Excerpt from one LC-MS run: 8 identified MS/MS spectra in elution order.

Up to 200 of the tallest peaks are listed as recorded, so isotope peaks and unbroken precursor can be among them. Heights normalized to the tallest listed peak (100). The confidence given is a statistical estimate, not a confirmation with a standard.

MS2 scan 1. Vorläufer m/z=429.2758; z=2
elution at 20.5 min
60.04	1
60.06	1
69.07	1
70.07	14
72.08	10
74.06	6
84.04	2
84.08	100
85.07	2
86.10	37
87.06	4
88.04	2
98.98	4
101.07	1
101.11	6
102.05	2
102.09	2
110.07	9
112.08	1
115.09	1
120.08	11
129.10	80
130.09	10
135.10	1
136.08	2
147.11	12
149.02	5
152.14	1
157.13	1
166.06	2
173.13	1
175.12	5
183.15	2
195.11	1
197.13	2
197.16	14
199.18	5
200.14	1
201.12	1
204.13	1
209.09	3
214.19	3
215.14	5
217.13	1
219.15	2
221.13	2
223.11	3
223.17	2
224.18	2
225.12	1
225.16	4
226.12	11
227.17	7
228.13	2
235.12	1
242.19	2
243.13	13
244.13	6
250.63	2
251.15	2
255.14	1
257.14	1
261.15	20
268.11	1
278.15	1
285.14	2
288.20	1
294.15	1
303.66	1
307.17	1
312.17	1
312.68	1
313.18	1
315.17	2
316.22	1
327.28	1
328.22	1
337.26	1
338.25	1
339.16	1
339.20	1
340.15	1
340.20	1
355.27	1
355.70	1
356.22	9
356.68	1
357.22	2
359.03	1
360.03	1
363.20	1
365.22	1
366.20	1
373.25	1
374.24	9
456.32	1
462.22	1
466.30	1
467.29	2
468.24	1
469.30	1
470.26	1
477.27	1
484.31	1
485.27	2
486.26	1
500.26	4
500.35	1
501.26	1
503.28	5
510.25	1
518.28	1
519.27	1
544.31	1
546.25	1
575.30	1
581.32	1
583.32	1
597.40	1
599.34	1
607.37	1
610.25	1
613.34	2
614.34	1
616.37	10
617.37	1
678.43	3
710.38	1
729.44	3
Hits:
* KIIEINK | probable
Theoretical neutral mass: 856.5382 Da; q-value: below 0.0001; Neutral mass: 856.537 Da
Explained peaks: 84.04 is Imm-E-H2O, 84.08 is Imm-K-NH3, 86.10 is Imm-L/I, 87.06 is Imm-N, 101.11 is a1, 102.05 is Imm-E, 129.10 is y1-H2O, 130.09 is y1-NH3, 147.11 is y1, 214.19 is a2, 224.18 is b2-H2O, 225.16 is b2-NH3, 242.19 is b2, 244.13 is y2-NH3, 261.15 is y2, 327.28 is a3, 337.26 is b3-H2O, 338.25 is b3-NH3, 355.27 is b3, 356.22 is internal IIE, 357.22 is internal IIE+i, 374.24 is y3, 456.32 is a4, 466.30 is b4-H2O, 467.29 is b4-NH3, 469.30 is internal IIEI, 470.26 is internal IEIN, 484.31 is b4, 485.27 is y4-H2O, 503.28 is y4, 597.40 is b5, 599.34 is y5-NH3, 616.37 is y5, 617.37 is y5+i, 729.44 is y6

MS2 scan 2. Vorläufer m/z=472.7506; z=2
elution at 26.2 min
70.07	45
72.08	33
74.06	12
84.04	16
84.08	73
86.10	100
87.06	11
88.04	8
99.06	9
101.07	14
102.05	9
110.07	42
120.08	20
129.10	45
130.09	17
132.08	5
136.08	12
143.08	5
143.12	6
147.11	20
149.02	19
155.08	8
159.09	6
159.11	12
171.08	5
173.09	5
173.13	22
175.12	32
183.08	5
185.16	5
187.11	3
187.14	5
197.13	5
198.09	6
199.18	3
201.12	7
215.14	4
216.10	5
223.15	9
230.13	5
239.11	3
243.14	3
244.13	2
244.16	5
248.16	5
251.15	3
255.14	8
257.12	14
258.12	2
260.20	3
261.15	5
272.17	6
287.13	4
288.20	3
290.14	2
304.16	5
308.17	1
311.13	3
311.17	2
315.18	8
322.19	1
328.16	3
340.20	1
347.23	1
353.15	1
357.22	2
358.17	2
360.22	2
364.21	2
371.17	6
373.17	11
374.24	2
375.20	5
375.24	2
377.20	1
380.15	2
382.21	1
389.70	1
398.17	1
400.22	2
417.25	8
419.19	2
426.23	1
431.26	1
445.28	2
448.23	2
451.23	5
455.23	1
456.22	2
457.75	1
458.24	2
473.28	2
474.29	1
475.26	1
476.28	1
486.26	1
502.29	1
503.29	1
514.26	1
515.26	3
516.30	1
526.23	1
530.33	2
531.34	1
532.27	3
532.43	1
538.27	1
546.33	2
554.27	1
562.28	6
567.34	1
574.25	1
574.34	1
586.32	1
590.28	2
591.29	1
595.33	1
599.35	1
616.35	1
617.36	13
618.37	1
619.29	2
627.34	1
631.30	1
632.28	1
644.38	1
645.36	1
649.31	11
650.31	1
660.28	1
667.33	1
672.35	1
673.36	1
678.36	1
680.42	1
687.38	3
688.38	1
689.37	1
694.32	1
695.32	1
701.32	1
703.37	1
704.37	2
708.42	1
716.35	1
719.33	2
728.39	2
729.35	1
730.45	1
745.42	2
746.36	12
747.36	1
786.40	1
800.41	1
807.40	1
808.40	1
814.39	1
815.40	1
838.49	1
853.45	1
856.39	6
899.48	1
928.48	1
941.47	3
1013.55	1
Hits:
* AWANAAVNK | probable
Theoretical neutral mass: 943.4876 Da; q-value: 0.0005; Neutral mass: 943.487 Da
Explained peaks: 72.08 is Imm-V, 84.08 is Imm-K-NH3, 87.06 is Imm-N, 129.10 is y1-H2O, 130.09 is y1-NH3, 147.11 is y1, 159.09 is Imm-W, 230.13 is a2, 244.13 is y2-NH3, 258.12 is b2, 261.15 is y2, 360.22 is y3, 431.26 is y4, 502.29 is y5, 687.38 is y7, 688.38 is y7+i

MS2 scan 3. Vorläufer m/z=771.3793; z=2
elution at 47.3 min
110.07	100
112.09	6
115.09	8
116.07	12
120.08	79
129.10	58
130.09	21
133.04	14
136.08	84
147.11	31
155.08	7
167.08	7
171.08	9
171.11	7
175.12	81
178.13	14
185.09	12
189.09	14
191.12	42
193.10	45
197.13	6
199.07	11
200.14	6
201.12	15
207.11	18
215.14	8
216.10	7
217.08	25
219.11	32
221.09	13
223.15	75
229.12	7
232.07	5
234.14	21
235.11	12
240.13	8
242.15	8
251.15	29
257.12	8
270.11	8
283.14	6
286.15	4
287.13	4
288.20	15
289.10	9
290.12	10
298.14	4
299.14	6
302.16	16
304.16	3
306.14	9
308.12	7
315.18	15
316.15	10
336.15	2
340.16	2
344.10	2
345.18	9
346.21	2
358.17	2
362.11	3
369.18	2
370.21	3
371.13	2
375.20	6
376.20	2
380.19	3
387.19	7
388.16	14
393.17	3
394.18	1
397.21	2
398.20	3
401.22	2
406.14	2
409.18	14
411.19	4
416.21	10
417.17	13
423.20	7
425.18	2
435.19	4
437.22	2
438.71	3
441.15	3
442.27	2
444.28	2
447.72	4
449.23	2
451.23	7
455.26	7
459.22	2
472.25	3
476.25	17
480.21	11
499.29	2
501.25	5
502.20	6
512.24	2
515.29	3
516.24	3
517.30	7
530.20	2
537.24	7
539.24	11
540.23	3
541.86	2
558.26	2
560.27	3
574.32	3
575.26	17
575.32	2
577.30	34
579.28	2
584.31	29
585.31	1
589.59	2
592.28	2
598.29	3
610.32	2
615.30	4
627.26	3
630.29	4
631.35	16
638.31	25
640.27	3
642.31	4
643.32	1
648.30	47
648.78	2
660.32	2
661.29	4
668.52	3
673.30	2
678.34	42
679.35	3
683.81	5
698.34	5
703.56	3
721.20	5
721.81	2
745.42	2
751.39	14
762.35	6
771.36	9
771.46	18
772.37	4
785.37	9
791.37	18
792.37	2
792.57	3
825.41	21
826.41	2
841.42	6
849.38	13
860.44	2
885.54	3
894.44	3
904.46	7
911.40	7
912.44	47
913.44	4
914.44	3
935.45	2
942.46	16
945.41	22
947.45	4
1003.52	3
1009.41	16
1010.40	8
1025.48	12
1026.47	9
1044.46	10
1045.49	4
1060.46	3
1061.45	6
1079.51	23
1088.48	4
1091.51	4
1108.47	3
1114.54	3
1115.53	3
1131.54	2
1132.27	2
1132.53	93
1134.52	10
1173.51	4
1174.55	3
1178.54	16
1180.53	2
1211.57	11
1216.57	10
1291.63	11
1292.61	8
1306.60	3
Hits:
* HIC[Carbamidomethyl]QVIC[Carbamidomethyl]GGPSVSK | secure
Theoretical neutral mass: 1540.7490 Da; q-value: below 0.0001; Neutral mass: 1540.744 Da
Explained peaks: 110.07 is Imm-H, 129.10 is y1-H2O, 130.09 is y1-NH3, 133.04 is Imm-C(cam), 147.11 is y1, 223.15 is a2, 234.14 is y2, 251.15 is b2, 299.14 is internal GGPS, 387.19 is y8-H2O^2, 388.16 is internal C[Carbamidomethyl]QV, 393.17 is b3-H2O, 394.18 is b3-H2O+i, 411.19 is b3, 499.29 is y5-H2O, 501.25 is internal IC[Carbamidomethyl]QV, 517.30 is y5, 539.24 is b4, 574.32 is y6, 575.32 is y6+i, 610.32 is a5, 631.35 is y7, 638.31 is b5, 698.34 is b13^2, 751.39 is b6, 791.37 is y8, 792.37 is y8+i, 904.46 is y9, 911.40 is b7, 1003.52 is y10, 1025.48 is b9, 1114.54 is y11-NH3, 1291.63 is y12
Looks chimeric with: AFSEVC[Carbamidomethyl]SNPAAM[Oxidation]DK, 2+, precursor 771.83. Ions: 219.11 is b2, 306.14 is b3, 409.18 is y3, 435.19 is b4, 480.21 is y4, 648.30 is y6, 762.35 is y7, 849.38 is y8, 1009.41 is y9, 1108.47 is y10

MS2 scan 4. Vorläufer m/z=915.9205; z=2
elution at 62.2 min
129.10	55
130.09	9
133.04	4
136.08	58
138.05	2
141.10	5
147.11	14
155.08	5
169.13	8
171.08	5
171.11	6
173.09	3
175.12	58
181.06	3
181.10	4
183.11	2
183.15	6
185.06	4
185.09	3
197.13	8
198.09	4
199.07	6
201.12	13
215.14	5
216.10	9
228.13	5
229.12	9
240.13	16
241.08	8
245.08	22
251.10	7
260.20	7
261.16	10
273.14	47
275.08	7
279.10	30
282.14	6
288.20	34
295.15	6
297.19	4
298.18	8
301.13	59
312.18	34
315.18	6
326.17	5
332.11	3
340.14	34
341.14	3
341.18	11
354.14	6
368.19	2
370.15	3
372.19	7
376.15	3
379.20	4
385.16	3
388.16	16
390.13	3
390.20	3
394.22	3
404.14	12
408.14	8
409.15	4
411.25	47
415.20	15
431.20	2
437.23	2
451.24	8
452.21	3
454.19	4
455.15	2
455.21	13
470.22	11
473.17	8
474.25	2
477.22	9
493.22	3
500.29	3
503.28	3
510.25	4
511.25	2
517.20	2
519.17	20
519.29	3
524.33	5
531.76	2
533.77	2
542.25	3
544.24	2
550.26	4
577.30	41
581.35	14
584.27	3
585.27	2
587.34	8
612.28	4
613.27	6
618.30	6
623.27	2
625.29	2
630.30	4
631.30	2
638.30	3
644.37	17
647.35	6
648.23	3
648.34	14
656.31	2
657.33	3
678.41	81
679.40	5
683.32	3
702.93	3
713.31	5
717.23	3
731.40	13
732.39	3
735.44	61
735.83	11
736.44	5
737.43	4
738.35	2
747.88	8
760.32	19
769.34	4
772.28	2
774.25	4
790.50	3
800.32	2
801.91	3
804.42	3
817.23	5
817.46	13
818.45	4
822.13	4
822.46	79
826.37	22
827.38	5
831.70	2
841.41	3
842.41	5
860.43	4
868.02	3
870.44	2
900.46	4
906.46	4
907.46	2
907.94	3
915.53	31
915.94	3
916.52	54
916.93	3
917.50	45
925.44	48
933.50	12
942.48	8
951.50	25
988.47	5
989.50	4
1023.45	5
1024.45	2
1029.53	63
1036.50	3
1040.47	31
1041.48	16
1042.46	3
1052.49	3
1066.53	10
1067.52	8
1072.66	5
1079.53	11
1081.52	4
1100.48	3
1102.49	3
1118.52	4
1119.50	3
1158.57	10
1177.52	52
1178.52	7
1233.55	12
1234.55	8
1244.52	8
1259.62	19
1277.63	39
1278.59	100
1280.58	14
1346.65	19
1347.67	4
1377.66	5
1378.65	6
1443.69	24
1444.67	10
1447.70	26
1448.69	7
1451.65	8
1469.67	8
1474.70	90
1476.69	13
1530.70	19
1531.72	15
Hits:
* HYSPIDEEESGPTEIK | secure
Theoretical neutral mass: 1829.8319 Da; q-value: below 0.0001; Neutral mass: 1829.826 Da
Explained peaks: 129.10 is y1-H2O, 130.09 is y1-NH3, 136.08 is Imm-Y, 147.11 is y1, 260.20 is y2, 273.14 is a2, 301.13 is b2, 370.15 is b3-H2O, 388.16 is b3, 587.34 is y5, 644.37 is y6, 731.40 is y7, 860.43 is y8, 989.50 is y9, 1118.52 is y10, 1233.55 is y11, 1234.55 is y11+i, 1244.52 is b11, 1346.65 is y12, 1443.69 is y13, 1530.70 is y14

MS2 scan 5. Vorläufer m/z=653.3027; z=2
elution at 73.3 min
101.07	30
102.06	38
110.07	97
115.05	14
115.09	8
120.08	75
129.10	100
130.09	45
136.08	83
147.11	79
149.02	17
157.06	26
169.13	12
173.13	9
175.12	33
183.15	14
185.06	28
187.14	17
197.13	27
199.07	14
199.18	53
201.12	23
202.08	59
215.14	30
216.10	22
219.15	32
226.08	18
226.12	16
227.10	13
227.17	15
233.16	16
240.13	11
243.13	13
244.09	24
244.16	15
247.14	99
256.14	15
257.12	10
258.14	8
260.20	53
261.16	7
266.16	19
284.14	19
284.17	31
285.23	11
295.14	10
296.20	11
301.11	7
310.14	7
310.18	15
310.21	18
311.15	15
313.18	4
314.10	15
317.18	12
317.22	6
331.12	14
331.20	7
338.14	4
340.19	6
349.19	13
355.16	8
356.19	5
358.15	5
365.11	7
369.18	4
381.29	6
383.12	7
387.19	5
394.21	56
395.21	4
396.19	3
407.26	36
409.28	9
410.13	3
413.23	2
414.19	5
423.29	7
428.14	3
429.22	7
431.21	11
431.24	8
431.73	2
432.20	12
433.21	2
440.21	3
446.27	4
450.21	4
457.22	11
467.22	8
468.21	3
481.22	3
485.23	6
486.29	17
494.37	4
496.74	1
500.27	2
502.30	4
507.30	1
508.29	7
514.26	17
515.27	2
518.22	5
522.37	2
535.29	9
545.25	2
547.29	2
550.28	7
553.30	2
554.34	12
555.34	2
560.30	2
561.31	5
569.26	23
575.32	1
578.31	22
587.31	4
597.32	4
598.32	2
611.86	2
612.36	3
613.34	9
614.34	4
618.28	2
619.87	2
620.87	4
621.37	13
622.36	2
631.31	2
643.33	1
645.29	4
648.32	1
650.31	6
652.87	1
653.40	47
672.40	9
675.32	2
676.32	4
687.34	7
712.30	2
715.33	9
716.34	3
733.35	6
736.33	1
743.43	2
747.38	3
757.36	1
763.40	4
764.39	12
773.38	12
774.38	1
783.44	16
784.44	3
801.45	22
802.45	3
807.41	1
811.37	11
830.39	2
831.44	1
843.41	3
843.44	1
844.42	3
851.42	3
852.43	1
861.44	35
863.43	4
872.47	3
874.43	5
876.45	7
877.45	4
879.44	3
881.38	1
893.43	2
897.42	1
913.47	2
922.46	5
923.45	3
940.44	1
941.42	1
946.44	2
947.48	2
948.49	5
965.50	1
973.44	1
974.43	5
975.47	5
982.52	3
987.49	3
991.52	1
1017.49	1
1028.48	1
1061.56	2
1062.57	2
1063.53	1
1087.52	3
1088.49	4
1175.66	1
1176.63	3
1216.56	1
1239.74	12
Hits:
* SNENPWFFHK | secure
Theoretical neutral mass: 1304.5938 Da; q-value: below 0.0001; Neutral mass: 1304.591 Da
Explained peaks: 102.06 is Imm-E, 110.07 is Imm-H, 120.08 is Imm-F, 129.10 is y1-H2O, 130.09 is y1-NH3, 147.11 is y1, 185.06 is b2-NH3, 202.08 is b2, 266.16 is y2-H2O, 284.17 is y2, 314.10 is b3-NH3, 331.12 is b3, 413.23 is y3-H2O, 428.14 is b4-NH3, 431.21 is internal PWF, 431.24 is y3, 432.20 is internal FFH, 433.21 is internal FFH+i, 481.22 is internal WFF, 545.25 is internal NPWF, 560.30 is y4-H2O, 578.31 is y4, 618.28 is internal WFFH, 715.33 is internal PWFFH, 716.34 is internal PWFFH+i, 764.39 is y5, 861.44 is y6
Looks chimeric with: VGYHPQEYIEKEPELK, 3+, precursor 653.67. Ions: 260.20 is y2, 457.22 is b4, 486.29 is y4, 743.43 is y6, 811.37 is b7, 872.47 is y7, 974.43 is b8, 1087.52 is b9, 1216.56 is b10

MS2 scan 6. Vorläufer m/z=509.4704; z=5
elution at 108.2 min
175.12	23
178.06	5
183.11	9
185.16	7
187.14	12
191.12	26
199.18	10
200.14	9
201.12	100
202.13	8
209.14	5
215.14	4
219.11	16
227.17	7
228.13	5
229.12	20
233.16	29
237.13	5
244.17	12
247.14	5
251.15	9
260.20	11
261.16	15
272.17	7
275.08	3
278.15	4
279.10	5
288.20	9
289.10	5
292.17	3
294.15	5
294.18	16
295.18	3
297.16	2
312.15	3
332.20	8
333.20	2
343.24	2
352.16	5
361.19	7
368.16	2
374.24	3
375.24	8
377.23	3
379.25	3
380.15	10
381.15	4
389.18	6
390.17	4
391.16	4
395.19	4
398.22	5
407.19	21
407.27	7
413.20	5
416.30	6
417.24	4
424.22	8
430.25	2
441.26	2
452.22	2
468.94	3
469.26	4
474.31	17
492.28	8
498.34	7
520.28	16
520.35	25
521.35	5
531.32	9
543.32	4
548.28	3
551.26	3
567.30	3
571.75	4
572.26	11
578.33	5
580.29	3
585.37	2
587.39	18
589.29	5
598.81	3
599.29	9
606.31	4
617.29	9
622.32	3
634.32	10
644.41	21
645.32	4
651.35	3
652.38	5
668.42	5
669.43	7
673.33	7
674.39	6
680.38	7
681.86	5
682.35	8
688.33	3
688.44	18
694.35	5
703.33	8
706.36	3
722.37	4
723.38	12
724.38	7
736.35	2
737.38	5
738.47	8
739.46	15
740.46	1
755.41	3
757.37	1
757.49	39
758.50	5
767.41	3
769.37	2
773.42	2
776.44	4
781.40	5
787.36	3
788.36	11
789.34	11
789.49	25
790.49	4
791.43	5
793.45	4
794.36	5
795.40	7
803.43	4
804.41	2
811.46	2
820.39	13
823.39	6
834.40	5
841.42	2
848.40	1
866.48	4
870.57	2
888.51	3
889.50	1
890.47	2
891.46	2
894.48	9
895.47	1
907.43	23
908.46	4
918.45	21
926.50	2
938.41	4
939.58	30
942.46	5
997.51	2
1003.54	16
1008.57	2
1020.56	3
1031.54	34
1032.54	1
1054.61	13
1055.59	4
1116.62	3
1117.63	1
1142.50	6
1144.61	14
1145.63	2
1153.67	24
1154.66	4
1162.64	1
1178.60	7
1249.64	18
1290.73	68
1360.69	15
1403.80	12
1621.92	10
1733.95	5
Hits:
* KYDINC[Carbamidomethyl]QAFLHVDNRPGAALLK | secure
Theoretical neutral mass: 2542.3115 Da; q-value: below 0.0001; Neutral mass: 2542.316 Da
Explained peaks: 187.14 is y3^2, 260.20 is y2, 292.17 is b2, 297.16 is internal PGAA, 332.20 is internal AFL, 333.20 is internal AFL+i, 352.16 is internal HVD, 389.18 is b3-H2O, 390.17 is b3-NH3, 398.22 is internal FLH, 407.19 is b3, 492.28 is a4, 498.34 is y5-NH3, 520.28 is b4, 617.29 is b5-NH3, 634.32 is b5, 669.43 is y7, 736.35 is b12-H2O^2, 794.36 is b6, 811.46 is y15^2, 866.48 is y16-H2O^2, 939.58 is y9, 1003.54 is y18-H2O^2, 1054.61 is y10, 1153.67 is y11, 1290.73 is y12, 1403.80 is y13, 1621.92 is y15

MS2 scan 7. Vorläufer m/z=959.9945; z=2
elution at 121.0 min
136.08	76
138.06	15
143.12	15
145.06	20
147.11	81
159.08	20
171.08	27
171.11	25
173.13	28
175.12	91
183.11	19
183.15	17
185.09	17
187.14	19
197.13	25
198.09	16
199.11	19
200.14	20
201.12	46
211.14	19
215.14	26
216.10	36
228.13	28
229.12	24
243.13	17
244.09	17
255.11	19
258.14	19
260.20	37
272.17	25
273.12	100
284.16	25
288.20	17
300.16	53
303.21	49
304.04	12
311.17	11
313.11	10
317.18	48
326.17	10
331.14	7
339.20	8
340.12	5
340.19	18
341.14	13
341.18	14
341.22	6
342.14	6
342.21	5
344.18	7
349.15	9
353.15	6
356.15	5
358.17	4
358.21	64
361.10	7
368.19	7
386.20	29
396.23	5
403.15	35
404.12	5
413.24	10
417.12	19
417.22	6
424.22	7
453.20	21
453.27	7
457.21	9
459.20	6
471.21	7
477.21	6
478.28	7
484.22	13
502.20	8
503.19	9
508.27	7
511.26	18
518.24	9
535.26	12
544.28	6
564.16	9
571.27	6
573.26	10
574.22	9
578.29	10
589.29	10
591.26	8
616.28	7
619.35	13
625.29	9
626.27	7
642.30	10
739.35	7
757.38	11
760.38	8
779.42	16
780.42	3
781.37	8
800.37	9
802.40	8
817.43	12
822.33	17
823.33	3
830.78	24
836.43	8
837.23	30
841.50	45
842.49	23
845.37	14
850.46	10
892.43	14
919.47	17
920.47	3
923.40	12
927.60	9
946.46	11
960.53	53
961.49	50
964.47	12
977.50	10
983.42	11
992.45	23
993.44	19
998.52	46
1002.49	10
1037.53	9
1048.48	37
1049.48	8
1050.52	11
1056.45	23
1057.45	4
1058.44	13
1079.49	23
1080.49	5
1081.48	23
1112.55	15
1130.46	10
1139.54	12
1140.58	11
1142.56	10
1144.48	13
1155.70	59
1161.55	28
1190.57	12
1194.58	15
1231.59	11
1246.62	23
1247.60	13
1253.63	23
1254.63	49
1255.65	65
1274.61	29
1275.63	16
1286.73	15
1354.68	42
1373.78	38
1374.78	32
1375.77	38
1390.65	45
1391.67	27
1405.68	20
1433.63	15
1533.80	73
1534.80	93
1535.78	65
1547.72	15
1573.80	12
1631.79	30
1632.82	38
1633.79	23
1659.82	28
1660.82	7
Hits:
* SGAGIC[Carbamidomethyl]SMGVMRPELIIK | secure
Theoretical neutral mass: 1917.9838 Da; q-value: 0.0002; Neutral mass: 1917.974 Da
Explained peaks: 145.06 is b2, 147.11 is y1, 198.09 is b3-H2O, 216.10 is b3, 255.11 is b4-H2O, 260.20 is y2, 273.12 is b4, 358.21 is a5, 368.19 is b5-H2O, 386.20 is b5, 1286.73 is y11, 1433.63 is b14, 1533.80 is y13, 1534.80 is y13+i

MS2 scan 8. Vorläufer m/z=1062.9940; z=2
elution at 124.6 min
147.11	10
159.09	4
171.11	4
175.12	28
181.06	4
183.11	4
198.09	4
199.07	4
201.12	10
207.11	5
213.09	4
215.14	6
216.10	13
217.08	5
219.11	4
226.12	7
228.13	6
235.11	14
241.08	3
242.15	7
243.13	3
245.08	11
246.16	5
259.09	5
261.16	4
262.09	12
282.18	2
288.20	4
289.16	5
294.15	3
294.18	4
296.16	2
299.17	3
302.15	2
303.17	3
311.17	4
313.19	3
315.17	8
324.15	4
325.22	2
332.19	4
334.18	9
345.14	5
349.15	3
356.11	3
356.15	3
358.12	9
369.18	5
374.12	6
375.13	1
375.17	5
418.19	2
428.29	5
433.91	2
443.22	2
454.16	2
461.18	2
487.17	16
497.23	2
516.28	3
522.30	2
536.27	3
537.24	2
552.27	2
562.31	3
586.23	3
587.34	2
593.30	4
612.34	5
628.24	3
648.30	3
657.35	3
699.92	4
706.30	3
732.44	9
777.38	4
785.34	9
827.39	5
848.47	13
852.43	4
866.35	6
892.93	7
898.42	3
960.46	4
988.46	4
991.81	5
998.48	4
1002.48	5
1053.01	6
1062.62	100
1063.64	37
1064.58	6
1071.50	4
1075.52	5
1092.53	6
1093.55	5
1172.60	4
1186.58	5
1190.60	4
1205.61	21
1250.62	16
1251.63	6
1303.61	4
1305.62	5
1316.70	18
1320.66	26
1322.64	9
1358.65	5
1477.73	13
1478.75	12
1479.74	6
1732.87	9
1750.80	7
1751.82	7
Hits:
* M[Oxidation]NLSDDIDLEDYVARPDK | probable
Theoretical neutral mass: 2123.9681 Da; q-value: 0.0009; Neutral mass: 2123.973 Da
Explained peaks: 147.11 is y1, 198.09 is b2-CH4SO, 262.09 is b2, 311.17 is b3-CH4SO, 375.17 is b3, 848.47 is y7, 1075.52 is y9-NH3, 1092.53 is y9, 1205.61 is y10, 1303.61 is y11-NH3, 1320.66 is y11, 1750.80 is y15, 1751.82 is y15+i

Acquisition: Sample organism: Schistosoma mansoni. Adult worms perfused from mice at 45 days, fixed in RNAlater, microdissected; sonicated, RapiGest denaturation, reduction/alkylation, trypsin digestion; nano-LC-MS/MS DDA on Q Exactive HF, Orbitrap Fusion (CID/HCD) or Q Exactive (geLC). Recorded for this sample: material: male posterior third (back end); time: adult, 45 days after mouse infection; sex: male. Proteolysis was carried out with trypsin.